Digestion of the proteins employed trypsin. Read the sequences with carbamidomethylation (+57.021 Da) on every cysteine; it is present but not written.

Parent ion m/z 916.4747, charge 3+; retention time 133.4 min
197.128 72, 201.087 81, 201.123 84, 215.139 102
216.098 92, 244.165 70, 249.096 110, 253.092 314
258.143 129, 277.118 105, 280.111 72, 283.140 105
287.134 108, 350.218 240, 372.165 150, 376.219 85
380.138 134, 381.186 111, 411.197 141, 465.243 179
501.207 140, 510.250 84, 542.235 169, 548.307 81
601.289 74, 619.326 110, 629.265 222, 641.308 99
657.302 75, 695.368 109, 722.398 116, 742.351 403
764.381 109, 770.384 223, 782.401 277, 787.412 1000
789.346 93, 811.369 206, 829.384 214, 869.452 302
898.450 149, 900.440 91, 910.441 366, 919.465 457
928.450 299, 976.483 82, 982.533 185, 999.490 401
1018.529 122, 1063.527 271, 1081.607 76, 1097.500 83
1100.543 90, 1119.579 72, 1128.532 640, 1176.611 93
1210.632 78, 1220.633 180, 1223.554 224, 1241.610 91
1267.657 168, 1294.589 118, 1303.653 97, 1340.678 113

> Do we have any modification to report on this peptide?
Yes, record oxidation on M13.

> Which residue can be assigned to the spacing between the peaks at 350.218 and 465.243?
A gap of 115.025 fits aspartate (D), residue mass 115.027.

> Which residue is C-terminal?
K (lysine).

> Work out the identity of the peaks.
m/z 376.219: y3 +TQK
m/z 548.307: y5 +TA
m/z 695.368: y6 +F
m/z 782.401: y7 +S
m/z 919.465: y8 +H
m/z 1018.529: y9 +V
m/z 1119.579: y10 +T
m/z 1220.633: y11 +T
m/z 350.218: b3 +VIH
m/z 465.243: b4 +D
m/z 869.452: b7 +KFE
m/z 982.533: b8 +I
m/z 1081.607: b9 +V
m/z 1210.632: b10 +E
m/z 1267.657: b11 +G
m/z 1100.543: b19++
m/z 258.143: y2-NH3
m/z 764.381: y7-H2O
m/z 722.398: b6-H2O
m/z 372.165: HSF internal
m/z 381.186: HDK internal

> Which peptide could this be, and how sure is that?
- VIHDKFEIVEGLM(ox)TTVHSFTATQK | confident, 99%

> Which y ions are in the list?
y3, y5, y6, y7, y8, y9, y10 and y11.

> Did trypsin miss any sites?
1 altogether: after K5.

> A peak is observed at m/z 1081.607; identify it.
The peak at m/z 1081.607 comes from b9, that is, the first 9 residues (VIHDKFEIV), charge 1+.